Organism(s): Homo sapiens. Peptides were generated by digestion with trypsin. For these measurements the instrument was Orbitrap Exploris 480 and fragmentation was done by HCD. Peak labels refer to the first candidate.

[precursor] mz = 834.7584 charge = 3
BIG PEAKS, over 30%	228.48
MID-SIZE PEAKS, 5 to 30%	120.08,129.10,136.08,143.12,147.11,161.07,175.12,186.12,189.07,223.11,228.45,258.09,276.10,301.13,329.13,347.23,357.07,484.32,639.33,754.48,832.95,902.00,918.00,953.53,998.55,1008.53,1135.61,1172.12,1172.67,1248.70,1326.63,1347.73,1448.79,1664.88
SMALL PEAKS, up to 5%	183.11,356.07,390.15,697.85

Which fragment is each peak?
147.11 → y1 +K
347.23 → y3 +SI
639.33 → y5 +YE
998.55 → y8 +FVI
1135.61 → y9 +H
1248.70 → y10 +I
1664.88 → y14
832.95 → y14^2+
918.00 → y16^2+ +GI
953.53 → y17^2+ +A
189.07 → b2 +GM
276.10 → b3 +S
129.10 → y1-H2O
258.09 → b3-H2O
329.13 → b4-H2O
161.07 → a2
120.08 → imm. F
136.08 → imm. Y

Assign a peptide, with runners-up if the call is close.
GMSASYAGISETVIHFVIYESIK, almost certain, 99%

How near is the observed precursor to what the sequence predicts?
Theory gives m/z 834.7577; the error is then +0.9 ppm.

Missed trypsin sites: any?
No site was missed.